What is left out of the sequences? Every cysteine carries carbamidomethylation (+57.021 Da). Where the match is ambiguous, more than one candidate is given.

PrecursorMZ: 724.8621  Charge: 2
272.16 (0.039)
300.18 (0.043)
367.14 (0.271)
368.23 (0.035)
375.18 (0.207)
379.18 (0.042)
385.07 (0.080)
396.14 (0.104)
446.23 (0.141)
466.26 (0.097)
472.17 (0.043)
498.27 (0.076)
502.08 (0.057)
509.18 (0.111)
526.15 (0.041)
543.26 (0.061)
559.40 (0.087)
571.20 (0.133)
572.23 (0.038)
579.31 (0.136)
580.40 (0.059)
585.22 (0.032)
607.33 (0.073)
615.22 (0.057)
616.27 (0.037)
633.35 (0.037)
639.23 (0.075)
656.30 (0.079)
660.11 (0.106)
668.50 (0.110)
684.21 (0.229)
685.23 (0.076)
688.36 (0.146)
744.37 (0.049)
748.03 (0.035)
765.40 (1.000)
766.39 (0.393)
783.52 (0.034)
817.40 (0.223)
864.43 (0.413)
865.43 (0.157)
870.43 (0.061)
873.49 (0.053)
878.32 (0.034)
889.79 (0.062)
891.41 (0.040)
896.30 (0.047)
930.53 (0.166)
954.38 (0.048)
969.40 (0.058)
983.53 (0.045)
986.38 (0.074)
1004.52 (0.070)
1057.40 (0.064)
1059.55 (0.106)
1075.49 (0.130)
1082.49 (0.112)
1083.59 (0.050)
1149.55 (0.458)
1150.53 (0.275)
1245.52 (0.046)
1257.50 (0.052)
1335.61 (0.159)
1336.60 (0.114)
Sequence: IWN[Ammonia-loss]GMVGELVYGK
P(correct): 70%
Could also be: nothing close
Assignments: {"a2": 272.16, "b2": 300.18, "y3": 367.14, "y3 13C": 368.23, "b3-H2O": 379.18, "y4": 466.26, "y9²⁺": 498.27, "y5": 579.31, "y5 13C": 580.40, "b5": 585.22, "a6": 656.30, "y12²⁺": 668.50, "b6": 684.21, "b6 13C": 685.23, "y7": 765.40, "y7 13C": 766.39, "y8": 864.43, "y8 13C": 865.43, "b8": 870.43, "b9": 983.53, "b10": 1082.49, "b10 13C": 1083.59, "y11": 1149.55, "y11 13C": 1150.53, "b11": 1245.52, "y12": 1335.61, "y12 13C": 1336.60}

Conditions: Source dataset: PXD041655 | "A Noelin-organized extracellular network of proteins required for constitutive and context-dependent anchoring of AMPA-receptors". Species in the dataset: Mus musculus and Rattus norvegicus. Conditions of this sample: method: Orbitrap Elite, nanoLC-MS/MS, CID top-10, positive; genotype: wild type; treatment: affinity purification with anti-His-tag antibody. The proteins had been digested by trypsin. These are CID spectra. Expect fragment mass errors of up to 0.5 m/z.